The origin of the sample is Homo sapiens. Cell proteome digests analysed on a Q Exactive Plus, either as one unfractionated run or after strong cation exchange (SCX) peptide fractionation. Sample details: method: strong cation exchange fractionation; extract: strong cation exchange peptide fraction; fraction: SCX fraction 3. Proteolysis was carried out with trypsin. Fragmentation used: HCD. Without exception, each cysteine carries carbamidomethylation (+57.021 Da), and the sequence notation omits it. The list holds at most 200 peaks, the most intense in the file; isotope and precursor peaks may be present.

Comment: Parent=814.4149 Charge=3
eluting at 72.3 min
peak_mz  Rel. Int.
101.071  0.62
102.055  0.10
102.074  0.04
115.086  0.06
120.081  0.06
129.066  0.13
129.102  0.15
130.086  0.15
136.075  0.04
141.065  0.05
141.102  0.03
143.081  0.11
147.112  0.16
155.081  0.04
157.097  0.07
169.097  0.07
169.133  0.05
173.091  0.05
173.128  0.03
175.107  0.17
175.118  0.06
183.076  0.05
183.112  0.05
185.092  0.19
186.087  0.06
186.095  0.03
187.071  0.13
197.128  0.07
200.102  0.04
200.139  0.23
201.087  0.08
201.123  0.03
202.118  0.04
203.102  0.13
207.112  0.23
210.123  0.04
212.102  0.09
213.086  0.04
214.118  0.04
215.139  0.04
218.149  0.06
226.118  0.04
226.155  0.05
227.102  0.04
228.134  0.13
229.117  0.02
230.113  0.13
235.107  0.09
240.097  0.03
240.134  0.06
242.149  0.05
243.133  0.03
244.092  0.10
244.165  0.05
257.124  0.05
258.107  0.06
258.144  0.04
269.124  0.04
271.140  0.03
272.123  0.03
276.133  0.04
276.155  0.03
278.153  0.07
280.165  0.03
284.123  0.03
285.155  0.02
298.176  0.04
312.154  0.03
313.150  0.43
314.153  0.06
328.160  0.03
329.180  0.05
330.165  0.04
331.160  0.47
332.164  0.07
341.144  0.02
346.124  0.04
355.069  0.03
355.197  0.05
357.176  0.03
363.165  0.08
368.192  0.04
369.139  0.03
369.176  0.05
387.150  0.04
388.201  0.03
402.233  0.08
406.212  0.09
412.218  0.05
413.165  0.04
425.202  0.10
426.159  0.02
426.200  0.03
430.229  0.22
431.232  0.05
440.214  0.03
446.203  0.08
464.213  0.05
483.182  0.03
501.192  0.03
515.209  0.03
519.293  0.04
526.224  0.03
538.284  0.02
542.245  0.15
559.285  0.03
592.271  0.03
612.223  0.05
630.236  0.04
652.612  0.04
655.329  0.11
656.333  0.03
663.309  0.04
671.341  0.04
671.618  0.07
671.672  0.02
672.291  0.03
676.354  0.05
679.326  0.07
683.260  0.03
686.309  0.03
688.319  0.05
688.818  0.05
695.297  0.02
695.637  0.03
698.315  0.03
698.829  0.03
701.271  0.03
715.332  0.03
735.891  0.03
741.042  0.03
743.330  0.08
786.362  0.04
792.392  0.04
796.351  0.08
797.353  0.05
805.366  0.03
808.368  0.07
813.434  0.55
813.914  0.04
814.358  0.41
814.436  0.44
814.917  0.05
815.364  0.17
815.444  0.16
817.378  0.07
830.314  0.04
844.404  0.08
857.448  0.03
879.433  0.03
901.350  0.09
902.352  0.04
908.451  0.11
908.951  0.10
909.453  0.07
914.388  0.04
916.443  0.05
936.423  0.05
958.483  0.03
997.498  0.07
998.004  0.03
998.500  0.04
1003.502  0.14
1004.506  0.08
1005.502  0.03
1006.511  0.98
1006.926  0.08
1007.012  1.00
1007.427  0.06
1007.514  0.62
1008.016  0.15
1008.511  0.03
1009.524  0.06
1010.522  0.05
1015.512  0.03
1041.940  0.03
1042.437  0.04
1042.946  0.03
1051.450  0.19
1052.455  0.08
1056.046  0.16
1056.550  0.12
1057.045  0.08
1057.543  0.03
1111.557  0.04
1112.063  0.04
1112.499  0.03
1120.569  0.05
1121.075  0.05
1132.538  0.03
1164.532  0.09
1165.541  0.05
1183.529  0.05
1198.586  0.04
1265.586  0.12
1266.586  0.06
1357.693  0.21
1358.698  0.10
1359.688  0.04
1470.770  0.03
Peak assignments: 101.071 -> immonium Q | 102.055 -> immonium E | 102.074 -> immonium Q isotope | 129.102 -> y1-H2O | 130.086 -> y1-NH3 | 147.112 -> y1 | 175.107 -> a2 | 185.092 -> b2-H2O | 186.095 -> b2-H2O isotope | 200.139 -> y2-H2O | 201.123 -> y2-NH3 | 203.102 -> b2 | 218.149 -> y2 | 240.134 -> int(LGS-H2O) | 258.144 -> int(LGS) | 280.165 -> int(PVT-H2O) | 298.176 -> int(PVT) | 313.150 -> b3-H2O | 314.153 -> b3-H2O isotope | 329.180 -> y3-H2O | 330.165 -> y3-NH3 | 331.160 -> b3 | 332.164 -> b3 isotope | 346.124 -> int(TED) | 355.197 -> int(PKE) | 402.233 -> a4 | 412.218 -> b4-H2O | 430.229 -> b4 | 431.232 -> b4 isotope | 542.245 -> int(PVTED) | 655.329 -> int(PVTEDL) | 656.333 -> int(PVTEDL) isotope | 735.891 -> y14^2 | 908.451 -> y17^2 | 908.951 -> y17^2 isotope | 909.453 -> y17^2 2nd isotope | 997.498 -> y19-H2O^2 | 998.004 -> y19-H2O^2 isotope | 998.500 -> y19-H2O^2 2nd isotope | 1003.502 -> y10 | 1004.506 -> y10 isotope | 1005.502 -> y10 2nd isotope | 1006.511 -> y19^2 | 1007.012 -> y19^2 isotope | 1007.514 -> y19^2 2nd isotope | 1008.016 -> y19^2 3rd isotope | 1056.046 -> y20^2 | 1056.550 -> y20^2 isotope | 1057.045 -> y20^2 2nd isotope | 1057.543 -> y20^2 3rd isotope | 1111.557 -> y21-NH3^2 | 1112.063 -> y21-NH3^2 isotope | 1132.538 -> y11 | 1357.693 -> y13 | 1358.698 -> y13 isotope | 1470.770 -> y14
Best candidate: TTQVPVTEDLPKEPLGSTNSEAK - probable
Mods: none
Elemental formula: C104H173N27O40
Theoretical neutral mass: 2440.2333 Da
Mass error: -4.3 ppm
Bond coverage: 10 of 22
Species: Homo sapiens
Precursor neutral mass: 2440.223 Da
Order taken from the database: P5-V6, T7-D9, P11-K12, P14-E21